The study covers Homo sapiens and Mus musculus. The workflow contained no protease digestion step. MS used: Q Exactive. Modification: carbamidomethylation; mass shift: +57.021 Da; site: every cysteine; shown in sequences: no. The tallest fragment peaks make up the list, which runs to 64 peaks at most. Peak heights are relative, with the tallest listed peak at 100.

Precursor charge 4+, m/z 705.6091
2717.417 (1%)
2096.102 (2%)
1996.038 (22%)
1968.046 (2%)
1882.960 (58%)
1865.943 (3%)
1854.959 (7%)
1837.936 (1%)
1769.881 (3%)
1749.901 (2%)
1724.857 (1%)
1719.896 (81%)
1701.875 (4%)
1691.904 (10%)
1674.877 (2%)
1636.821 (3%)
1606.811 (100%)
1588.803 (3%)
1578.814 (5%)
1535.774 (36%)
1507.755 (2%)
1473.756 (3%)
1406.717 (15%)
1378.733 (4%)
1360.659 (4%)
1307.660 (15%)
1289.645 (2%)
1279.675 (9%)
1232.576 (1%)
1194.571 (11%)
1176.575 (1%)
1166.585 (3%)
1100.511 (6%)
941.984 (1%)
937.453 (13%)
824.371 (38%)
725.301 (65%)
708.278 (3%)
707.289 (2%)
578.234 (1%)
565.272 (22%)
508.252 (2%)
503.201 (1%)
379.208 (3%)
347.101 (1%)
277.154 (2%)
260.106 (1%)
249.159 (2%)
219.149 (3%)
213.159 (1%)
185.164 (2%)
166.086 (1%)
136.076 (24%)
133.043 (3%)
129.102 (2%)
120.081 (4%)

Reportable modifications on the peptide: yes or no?
The answer is no.

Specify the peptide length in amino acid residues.
It has 24 residues.

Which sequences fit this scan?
{"FVKQHLCGSHLVEALYLVCGERGF": "99%"}

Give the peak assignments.
120.08  imm. F
133.04  imm. C(cam)
136.08  imm. Y
166.09  y1
185.16  int. LV-CO
213.16  int. LV
219.15  a2
249.16  int. LY-CO
260.11  int. VC
277.15  int. LY
347.10  int. CGE
379.21  y3
503.20  int. CGER
508.25  y4
565.27  y5
707.29  y6-H2O
708.28  y6-NH3
725.30  y6
824.37  y7
937.45  y8
941.98  b16 2+
1100.51  y9
1166.59  a10
1176.58  b10-H2O
1194.57  b10
1279.68  a11
1289.65  b11-H2O
1307.66  b11
1535.77  b13
1578.81  a14
1588.80  b14-H2O
1606.81  b14
1691.90  a15
1701.88  b15-H2O
1719.90  b15
1854.96  a16
1865.94  b16-NH3
1882.96  b16
1968.05  a17
1996.04  b17

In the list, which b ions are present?
b10, b11, b13, b14, b15, b16 and b17.